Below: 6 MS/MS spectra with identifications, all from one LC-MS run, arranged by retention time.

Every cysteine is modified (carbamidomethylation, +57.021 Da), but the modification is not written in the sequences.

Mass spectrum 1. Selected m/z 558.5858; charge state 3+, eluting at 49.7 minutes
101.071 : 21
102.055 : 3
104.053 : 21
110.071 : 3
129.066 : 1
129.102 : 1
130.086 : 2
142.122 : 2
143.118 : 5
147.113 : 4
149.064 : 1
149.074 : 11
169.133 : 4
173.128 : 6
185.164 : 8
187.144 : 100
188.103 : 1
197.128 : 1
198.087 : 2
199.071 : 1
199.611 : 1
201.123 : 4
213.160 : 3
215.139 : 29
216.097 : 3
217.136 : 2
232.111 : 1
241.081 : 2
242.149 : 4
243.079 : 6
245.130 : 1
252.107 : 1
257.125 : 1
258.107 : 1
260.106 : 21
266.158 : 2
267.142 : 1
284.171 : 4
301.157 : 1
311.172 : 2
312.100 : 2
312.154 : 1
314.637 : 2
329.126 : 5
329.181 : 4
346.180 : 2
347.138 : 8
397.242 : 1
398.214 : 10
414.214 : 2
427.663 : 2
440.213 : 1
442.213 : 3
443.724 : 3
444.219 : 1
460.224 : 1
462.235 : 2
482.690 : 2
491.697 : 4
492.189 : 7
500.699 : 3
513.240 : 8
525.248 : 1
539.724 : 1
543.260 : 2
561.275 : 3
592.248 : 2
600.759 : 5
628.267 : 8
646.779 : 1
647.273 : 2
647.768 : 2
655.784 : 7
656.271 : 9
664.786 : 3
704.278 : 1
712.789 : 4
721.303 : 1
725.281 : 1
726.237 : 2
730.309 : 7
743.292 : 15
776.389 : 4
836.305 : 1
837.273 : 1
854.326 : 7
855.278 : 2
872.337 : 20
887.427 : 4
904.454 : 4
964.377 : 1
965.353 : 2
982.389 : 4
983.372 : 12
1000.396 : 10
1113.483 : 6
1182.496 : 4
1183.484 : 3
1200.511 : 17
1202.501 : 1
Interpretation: TLMQSLQEDDDGGHK, 99%
Modified residues: none
Chemical formula: C67H108N20O28S
Calculated mass: 1672.7363 Da
Mass error: -0.4 ppm
Matched intensity: 82%
Cleavages seen: 12 of 14
Neutral mass: 1672.736 Da
Stretches of unproven order: T1-L2
Peaks accounted for:
187.14,a2
215.14,b2
260.11,MQ internal
101.07,Q immonium
104.05,M immonium
872.34,y8
1200.51,y11
743.29,y7
983.37,y9-NH3
398.21,y4
1000.40,y9
656.27,y12-NH3++
347.14,MQS internal
628.27,y6
513.24,y5
854.33,y8-H2O
730.31,y13++
492.19,y9-NH3++
655.78,y12-H2O++
173.13,SL-CO internal
1113.48,y10
600.76,y11++
329.13,MQS-H2O internal
491.70,y9-H2O++
284.17,y2
982.39,y9-H2O
201.12,SL internal
147.11,y1
329.18,QSL internal
242.15,LQ internal
1182.50,y11-H2O
110.07,H immonium
102.06,E immonium
500.70,y9++
216.10,QS internal
561.28,b5
664.79,y12++
1183.48,y11-NH3
543.26,b5-H2O
198.09,QS-H2O internal
266.16,y2-H2O
427.66,y8-H2O++
346.18,b3
311.17,QSL-H2O internal
592.25,y11-NH3++
217.14,LM-CO internal
130.09,y1-NH3
314.64,y6++
258.11,QE internal
232.11,MQ-CO internal
199.61,y4++
721.30,y13-H2O++
252.11,GGH internal
188.10,QS-CO internal
257.13,y5++
460.22,LMQS internal
129.10,y1-H2O
197.13,b2-H2O
267.14,y2-NH3
245.13,LM internal
725.28,y7-H2O

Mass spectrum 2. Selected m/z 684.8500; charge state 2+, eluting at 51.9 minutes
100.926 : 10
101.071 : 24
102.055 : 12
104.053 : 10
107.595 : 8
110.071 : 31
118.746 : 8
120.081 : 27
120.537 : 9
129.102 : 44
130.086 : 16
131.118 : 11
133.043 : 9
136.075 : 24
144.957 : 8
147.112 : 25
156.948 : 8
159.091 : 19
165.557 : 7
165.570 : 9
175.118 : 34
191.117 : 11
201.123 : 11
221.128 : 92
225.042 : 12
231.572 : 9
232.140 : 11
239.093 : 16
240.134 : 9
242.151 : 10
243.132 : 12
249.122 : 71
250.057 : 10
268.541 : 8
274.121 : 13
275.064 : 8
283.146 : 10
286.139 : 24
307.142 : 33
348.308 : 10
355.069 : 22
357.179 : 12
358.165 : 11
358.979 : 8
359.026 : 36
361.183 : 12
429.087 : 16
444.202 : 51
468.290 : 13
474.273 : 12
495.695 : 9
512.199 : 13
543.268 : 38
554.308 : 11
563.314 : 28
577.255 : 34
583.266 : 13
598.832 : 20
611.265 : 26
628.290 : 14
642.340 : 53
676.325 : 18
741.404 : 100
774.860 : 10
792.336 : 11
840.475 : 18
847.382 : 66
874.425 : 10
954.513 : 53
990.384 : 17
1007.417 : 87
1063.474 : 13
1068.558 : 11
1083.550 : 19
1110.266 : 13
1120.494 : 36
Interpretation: GDLENVVVVHCK, 99%
Modified residues: only the fixed ones
Chemical formula: C58H97N17O19S
Calculated mass: 1367.6867 Da
Mass error: -0.9 ppm
Matched intensity: 35%
Cleavages seen: 9 of 11
Neutral mass: 1367.685 Da
Stretches of unproven order: G1-L3
Peaks accounted for:
741.40,y6
642.34,y5
954.51,y8
444.20,y3
129.10,y1-H2O
543.27,y4
307.14,y2
110.07,H immonium
611.27,b6-NH3
147.11,y1
286.14,b3
1083.55,y9
840.48,y7
130.09,y1-NH3
628.29,b6
512.20,b5-NH3
102.06,E immonium
133.04,C(cam) immonium
Probably co-isolated: TFLCGNVSEEGR/2 at m/z 684.82, with y1 175.12, y2 232.14, b2 249.12, y3 361.18, y5 577.26, y6 676.33, y8 847.38, y9 1007.42, y10 1120.49

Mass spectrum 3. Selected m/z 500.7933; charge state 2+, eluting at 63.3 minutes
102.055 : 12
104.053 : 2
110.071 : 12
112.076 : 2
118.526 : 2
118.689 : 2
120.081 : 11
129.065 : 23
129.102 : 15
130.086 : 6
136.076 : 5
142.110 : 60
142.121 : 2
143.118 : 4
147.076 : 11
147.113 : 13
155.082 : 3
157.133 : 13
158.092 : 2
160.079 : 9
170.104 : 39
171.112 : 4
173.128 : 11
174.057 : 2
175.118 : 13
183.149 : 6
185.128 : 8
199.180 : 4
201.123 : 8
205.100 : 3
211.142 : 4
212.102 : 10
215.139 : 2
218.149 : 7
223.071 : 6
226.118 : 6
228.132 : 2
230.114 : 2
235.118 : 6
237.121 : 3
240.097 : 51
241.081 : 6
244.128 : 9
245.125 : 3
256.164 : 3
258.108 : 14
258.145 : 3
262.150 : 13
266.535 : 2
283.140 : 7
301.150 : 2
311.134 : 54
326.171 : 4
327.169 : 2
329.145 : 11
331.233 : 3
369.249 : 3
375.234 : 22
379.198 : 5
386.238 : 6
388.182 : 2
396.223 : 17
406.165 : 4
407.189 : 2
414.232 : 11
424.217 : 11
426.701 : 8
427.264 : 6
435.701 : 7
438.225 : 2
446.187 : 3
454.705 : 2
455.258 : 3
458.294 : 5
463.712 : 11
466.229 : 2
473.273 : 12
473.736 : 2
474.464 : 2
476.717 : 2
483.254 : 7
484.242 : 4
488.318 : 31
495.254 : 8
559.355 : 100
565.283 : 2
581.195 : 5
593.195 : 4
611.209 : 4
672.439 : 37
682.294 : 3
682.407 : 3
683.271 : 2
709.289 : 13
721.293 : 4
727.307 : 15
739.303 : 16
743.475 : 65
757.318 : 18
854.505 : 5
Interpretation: EQAIALLSR, 99%
Modified residues: none
Chemical formula: C43H77N13O14
Calculated mass: 999.5713 Da
Mass error: +0.8 ppm
Matched intensity: 49%
Cleavages seen: 7 of 8
Protein match: MalT-like TPR region domain-containing protein (MARPO_0056s0120, A0A2R6WUZ1)
Residues: 199-207
Neutral mass: 999.572 Da
Stretches of unproven order: E1-Q2
Peaks accounted for:
559.36,y5
743.48,y7
311.13,b3-H2O
240.10,b2-H2O
672.44,y6
488.32,y4
375.23,y3
258.11,b2
157.13,AI-CO internal
262.15,y2
175.12,y1
102.06,a1
329.15,b3
173.13,LS-CO internal
424.22,b4-H2O
495.25,b5-H2O
185.13,AI internal
201.12,LS internal
427.26,y8-H2O++
241.08,b2-NH3
854.51,y8-NH3
256.16,AIA internal
369.25,AIAL internal
245.13,y2-NH3
158.09,y1-NH3
230.11,a2
301.15,a3

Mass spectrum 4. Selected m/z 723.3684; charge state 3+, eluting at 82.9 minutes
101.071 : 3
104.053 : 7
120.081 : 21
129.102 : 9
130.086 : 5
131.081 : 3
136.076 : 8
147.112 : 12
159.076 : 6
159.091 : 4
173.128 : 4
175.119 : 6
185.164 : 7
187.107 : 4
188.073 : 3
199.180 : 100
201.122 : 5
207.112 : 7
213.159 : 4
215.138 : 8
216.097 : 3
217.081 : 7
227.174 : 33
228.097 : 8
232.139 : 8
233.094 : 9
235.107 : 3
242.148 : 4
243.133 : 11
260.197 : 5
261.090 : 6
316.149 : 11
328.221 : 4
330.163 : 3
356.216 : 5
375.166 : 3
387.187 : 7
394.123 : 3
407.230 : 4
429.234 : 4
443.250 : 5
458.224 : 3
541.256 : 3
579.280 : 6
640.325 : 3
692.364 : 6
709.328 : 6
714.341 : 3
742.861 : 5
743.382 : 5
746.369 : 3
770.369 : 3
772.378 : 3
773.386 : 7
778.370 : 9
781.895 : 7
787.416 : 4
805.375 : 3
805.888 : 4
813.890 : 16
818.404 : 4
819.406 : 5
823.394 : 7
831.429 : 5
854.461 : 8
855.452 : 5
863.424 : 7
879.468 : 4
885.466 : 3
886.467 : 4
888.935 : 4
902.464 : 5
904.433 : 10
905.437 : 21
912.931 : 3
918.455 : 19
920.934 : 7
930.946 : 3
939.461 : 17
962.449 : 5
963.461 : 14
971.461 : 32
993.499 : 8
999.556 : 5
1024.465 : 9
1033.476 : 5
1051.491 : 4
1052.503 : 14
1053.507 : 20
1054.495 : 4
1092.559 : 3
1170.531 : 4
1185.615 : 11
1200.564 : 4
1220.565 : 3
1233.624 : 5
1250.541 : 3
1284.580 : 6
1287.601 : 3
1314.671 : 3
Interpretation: LITDVAATVNHDPEIGDM[+15.9949]LK, 99%
Modified residues: oxidation on M18
Chemical formula: C93H154N24O33S
Calculated mass: 2167.0831 Da
Mass error: +0.1 ppm
Matched intensity: 55%
Cleavages seen: 15 of 19
Protein match: Alpha-1,4 glucan phosphorylase (AXG93_4145s1050, A0A176WM91)
Residues: 736-755
Neutral mass: 2167.083 Da
Stretches of unproven order: T8-V9, P13-E14, G16-D17
Peaks accounted for:
199.18,a2
227.17,b2
971.46,y18++
918.46,y8
939.46,y18-CH4SO++
813.89,y15++
147.11,y1
316.15,TDV internal
243.13,EI internal
778.37,y14++
129.10,y1-H2O
215.14,IT internal
854.46,y8-CH4SO
104.05,M immonium
217.08,TD internal
863.42,y16++
920.93,y17++
387.19,TDVA internal
781.90,y15-CH4SO++
1284.58,y11
579.28,y5
692.36,y6
260.20,y2
130.09,y1-NH3
1033.48,y9
742.86,y13++
443.25,b4
831.43,y16-CH4SO++
201.12,TV internal
1233.62,b12-NH3
962.45,y18-H2O++
173.13,TV-CO internal
407.23,y3
888.94,y17-CH4SO++
429.23,ITDV internal
242.15,VAA internal
1170.53,y10
328.22,b3
746.37,y14-CH4SO++
330.16,ITD internal
805.38,y15-NH3++

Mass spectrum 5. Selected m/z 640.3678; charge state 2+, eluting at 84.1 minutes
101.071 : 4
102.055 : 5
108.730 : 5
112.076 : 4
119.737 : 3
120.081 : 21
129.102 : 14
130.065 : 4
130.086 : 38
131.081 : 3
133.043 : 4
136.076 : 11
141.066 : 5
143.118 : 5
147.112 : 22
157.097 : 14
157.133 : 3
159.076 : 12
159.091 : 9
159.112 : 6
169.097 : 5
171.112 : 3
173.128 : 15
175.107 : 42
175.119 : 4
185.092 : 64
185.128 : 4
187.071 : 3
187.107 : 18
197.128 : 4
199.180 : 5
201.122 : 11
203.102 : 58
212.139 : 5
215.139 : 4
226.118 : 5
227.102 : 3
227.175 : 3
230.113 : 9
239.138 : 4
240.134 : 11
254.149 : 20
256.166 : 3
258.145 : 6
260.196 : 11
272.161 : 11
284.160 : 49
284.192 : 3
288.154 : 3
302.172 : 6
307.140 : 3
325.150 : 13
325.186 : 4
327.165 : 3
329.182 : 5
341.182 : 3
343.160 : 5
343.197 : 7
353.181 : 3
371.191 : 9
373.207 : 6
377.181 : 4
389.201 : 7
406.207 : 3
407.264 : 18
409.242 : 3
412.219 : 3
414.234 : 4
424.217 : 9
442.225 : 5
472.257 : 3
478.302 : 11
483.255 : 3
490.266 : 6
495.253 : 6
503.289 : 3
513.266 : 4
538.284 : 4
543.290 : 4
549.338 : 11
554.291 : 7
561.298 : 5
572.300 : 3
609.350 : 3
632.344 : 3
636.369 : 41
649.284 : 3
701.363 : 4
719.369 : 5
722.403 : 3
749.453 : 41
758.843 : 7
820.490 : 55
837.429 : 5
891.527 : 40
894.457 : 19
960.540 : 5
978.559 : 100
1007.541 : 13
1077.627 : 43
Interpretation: TTVSAALSAAFLK, 99%
Modified residues: none
Chemical formula: C58H98N14O18
Calculated mass: 1278.7184 Da
Mass error: +2.1 ppm
Matched intensity: 76%
Cleavages seen: 11 of 12
Protein match: Phthiocerol/phthiodiolone dimycocerosyl transferase C-terminal domain-containing protein (AXG93_1080s1000, A0A176W3S9)
Residues: 271-283
Neutral mass: 1278.721 Da
Stretches of unproven order: none
Peaks accounted for:
978.56,y10
185.09,b2-H2O
203.10,b2
820.49,y8
284.16,b3-H2O
1077.63,y11
175.11,a2
749.45,y7
636.37,y6
891.53,y9
130.09,y1-NH3
147.11,y1
120.08,F immonium
254.15,ALS-H2O internal
407.26,y3
187.11,VS internal
173.13,TV-CO internal
129.10,y1-H2O
159.08,SA internal
549.34,y5
240.13,VSA-H2O internal
260.20,y2
201.12,TV internal
478.30,y4
272.16,ALS internal
230.11,SAA internal
371.19,b4-H2O
343.20,SAAL internal
389.20,b4
159.11,VS-CO internal
302.17,b3
258.15,VSA internal
169.10,VS-H2O internal
329.18,VSAA internal
141.07,SA-H2O internal
960.54,y10-H2O
442.23,b5-H2O
185.13,AL internal
513.27,b6-H2O
377.18,SAAF internal
131.08,SA-CO internal
157.13,AL-CO internal
256.17,AAL internal
288.15,TVS internal

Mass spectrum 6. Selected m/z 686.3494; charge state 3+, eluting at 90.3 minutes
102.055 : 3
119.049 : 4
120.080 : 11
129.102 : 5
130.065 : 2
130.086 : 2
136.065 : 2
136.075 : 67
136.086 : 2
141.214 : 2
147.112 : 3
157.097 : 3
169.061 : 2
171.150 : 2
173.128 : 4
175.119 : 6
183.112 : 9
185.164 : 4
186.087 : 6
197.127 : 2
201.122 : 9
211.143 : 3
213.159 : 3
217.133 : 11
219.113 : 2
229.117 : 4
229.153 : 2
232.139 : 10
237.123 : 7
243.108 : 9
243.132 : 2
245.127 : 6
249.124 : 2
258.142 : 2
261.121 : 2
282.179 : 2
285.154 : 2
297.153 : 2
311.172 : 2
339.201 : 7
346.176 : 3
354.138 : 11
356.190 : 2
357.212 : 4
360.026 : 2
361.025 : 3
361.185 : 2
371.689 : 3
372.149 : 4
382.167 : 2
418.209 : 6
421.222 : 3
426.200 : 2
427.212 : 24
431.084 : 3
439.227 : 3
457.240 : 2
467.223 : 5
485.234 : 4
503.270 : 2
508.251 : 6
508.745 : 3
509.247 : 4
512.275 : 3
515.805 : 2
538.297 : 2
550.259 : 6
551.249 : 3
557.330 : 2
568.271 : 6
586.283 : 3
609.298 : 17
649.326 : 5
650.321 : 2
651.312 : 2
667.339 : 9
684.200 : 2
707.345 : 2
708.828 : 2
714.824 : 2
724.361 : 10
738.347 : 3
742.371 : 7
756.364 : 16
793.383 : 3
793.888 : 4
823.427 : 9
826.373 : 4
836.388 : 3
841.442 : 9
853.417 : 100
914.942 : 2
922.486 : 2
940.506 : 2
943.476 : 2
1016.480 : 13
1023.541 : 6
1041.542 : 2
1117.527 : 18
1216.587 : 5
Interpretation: EGGQLTVGVVTYPFTFEGR, 99%
Modified residues: none
Chemical formula: C94H141N23O29
Calculated mass: 2056.0266 Da
Mass error: -0.1 ppm
Matched intensity: 79%
Cleavages seen: 14 of 18
Neutral mass: 2056.026 Da
Stretches of unproven order: E1-Q4, V7-G8
Peaks accounted for:
853.42,y7
136.08,Y immonium
427.21,y7++
1117.53,y9
609.30,y5
756.36,y6
1016.48,y8
217.13,PF-CO internal
120.08,F immonium
354.14,b4-H2O
724.36,b8-H2O
232.14,y2
823.43,b9-H2O
201.12,TV internal
841.44,b9
183.11,TV-H2O internal
667.34,b7-H2O
243.11,GGQ internal
742.37,b8
568.27,b6-H2O
1023.54,b11-H2O
508.25,y4
245.13,PF internal
175.12,y1
186.09,GQ internal
550.26,y9-H2O++
418.21,y7-H2O++
1216.59,y10
649.33,y11-H2O++
129.10,VG-CO internal
467.22,b5-H2O
485.23,b5
357.21,TVGV internal
372.15,b4
173.13,TV-CO internal
509.25,y8++ 13C
508.75,y8++
102.06,a1
346.18,PFT internal
157.10,VG internal
836.39,y7-NH3
586.28,b6
738.35,y6-H2O
940.51,b10
169.06,b2-H2O
258.14,TVG internal
457.24,a5
249.12,FT internal
261.12,YP internal
356.19,GGQL internal
361.19,y3

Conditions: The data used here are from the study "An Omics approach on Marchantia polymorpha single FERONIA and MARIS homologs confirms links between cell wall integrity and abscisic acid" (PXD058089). The sample was obtained from Marchantia polymorpha. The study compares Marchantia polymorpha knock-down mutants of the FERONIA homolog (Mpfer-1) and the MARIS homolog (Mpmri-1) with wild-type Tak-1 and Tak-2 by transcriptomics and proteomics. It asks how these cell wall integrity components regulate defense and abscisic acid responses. Recorded for this sample: run type: fraction series; material: thallus with rhizoids; pooled conditions: Tak-1, Tak-2, Mpfer-1, Mpmri-1; extract: strong cation exchange fractionation; fraction: SCX fraction 7. enzyme=trypsin. The peptide ions were fragmented by HCD; the mass spectrometer was Q Exactive Plus.